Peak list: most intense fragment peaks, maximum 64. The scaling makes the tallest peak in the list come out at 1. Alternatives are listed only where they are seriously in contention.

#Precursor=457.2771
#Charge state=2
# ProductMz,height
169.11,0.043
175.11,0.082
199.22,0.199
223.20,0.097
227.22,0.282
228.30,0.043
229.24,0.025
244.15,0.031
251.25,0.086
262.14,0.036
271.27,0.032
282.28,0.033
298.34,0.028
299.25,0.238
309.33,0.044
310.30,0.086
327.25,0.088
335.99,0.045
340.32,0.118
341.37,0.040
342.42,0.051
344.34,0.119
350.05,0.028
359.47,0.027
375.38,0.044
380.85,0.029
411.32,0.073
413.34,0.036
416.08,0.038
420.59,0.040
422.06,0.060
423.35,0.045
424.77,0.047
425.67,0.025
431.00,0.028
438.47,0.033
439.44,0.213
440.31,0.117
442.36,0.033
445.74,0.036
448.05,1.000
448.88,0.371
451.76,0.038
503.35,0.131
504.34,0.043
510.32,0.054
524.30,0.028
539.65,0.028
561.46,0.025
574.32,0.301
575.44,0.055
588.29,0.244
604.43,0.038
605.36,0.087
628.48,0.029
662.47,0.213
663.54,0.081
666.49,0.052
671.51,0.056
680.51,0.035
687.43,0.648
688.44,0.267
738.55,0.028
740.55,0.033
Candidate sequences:
  LLLAQEAR, probability 0.95
Modifications: none | Precursor error: +0.4 ppm | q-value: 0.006 | Measured neutral mass: 912.540 Da
Explained peaks:
* 175.11 = y1+
* 375.38 = y3+
* 503.35 = y4+
* 574.32 = y5+
* 687.43 = y6+
* 344.34 = y6++
* 227.22 = b2+
* 340.32 = b3+
* 411.32 = b4+
* 199.22 = a2+
* 448.05 = p-H2O++
* 504.34 = y4+ 13C
* 575.44 = y5+ 13C
* 688.44 = y6+ 13C

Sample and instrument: Organisms in this study: Bathymodiolus thermophilus and Bathymodiolus azoricus. The sample: material: gill tissue. Protease for the digest: trypsin. Fragment masses are of low resolution, good to about 0.5 m/z.